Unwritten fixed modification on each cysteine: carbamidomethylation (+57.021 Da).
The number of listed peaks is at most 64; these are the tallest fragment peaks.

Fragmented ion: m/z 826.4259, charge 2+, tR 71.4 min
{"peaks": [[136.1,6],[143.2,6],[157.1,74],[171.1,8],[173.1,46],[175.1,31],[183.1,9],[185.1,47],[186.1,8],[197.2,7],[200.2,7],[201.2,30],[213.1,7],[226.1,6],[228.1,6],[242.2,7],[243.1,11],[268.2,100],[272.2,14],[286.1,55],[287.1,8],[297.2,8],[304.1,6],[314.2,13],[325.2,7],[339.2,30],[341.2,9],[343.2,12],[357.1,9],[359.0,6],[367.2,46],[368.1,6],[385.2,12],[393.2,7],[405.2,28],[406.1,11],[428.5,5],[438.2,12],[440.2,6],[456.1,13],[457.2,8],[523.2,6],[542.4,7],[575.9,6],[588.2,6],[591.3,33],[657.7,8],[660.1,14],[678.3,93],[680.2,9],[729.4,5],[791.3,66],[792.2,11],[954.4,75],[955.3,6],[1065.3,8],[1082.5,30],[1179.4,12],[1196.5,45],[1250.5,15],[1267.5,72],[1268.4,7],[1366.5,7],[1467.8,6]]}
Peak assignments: 136.1 (immonium Y); 157.1 (a(2)); 175.1 (y(1)); 185.1 (b(2)); 268.2 (b(3)-H2O); 286.1 (b(3)); 304.1 (y(2)); 357.1 (a(4)); 367.2 (b(4)-H2O); 385.2 (b(4)); 405.2 (y(3)); 406.1 (y(3) M+1); 438.2 (b(5)-H2O); 456.1 (b(5)); 542.4 (a(6)); 591.3 (y(4)); 678.3 (y(5)); 680.2 (b(7)-H2O); 791.3 (y(6)); 792.2 (y(6) M+1); 954.4 (y(7)); 955.3 (y(7) M+1); 1082.5 (y(8)); 1179.4 (y(9)-NH3); 1196.5 (y(9)); 1250.5 (y(10)-NH3); 1267.5 (y(10)); 1268.4 (y(10) M+1); 1366.5 (y(11)); 1467.8 (y(12))
Rank 1: AITVANQYISWTER (99%)
Mods: none; Theoretical neutral mass: 1650.8366 Da; Share of listed intensity explained: 73%; Bonds covered: 12 of 13; Neutral mass: 1650.837 Da; Order not shown by the fragments: A1-I2

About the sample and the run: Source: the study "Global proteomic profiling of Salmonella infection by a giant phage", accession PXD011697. Species sampled: Salmonella phage SPN3US. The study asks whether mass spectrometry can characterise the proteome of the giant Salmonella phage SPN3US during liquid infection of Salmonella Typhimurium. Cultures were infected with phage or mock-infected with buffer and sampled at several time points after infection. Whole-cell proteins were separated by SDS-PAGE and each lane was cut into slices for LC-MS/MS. The sample: material: cells; medium: M9CA medium with glucose. Enzyme used for proteolysis: trypsin. The spectra were recorded on Orbitrap Fusion Lumos. Fragment tolerance: 0.5 m/z.